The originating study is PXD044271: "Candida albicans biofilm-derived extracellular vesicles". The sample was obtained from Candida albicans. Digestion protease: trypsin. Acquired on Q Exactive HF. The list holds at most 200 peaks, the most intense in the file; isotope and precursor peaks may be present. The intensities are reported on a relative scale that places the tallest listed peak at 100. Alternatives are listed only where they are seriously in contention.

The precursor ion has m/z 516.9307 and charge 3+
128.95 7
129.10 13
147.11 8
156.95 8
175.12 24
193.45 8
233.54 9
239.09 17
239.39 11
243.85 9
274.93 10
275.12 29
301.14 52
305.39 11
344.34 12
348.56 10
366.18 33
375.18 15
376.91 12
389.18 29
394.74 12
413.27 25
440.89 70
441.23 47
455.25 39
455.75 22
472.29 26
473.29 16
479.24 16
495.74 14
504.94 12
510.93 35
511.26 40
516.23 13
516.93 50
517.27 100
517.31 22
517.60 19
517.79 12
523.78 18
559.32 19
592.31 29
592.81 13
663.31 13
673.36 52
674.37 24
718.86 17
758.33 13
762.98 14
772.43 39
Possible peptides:
1. IDHHHHVNSPLSR (secure)
Modifications: none
Monoisotopic mass: 1547.7706 Da
Mass error: -0.2 ppm
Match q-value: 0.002
Source protein: Zn(2+) transporter (ZRT3, A0A1D8PGH6)
Residues: 413-425
Species: Candida albicans
Observed mass: 1547.770 Da
Residues whose order the peaks leave open: P10-S12
What each peak is:
440.89 → y11+++
673.36 → y6
516.93 → precursor+++
441.23 → y11+++ isotope
511.26 → precursor-H2O+++ isotope
455.25 → y8++
772.43 → y7
510.93 → precursor-H2O+++
366.18 → b3
275.12 → HH internal
592.31 → y10++
389.18 → b6++
472.29 → y4
175.12 → y1
674.37 → y6 isotope
455.75 → y8++ isotope
559.32 → y5
523.78 → y9++
479.24 → y12+++
473.29 → y4 isotope
495.74 → b8++
592.81 → y10++ isotope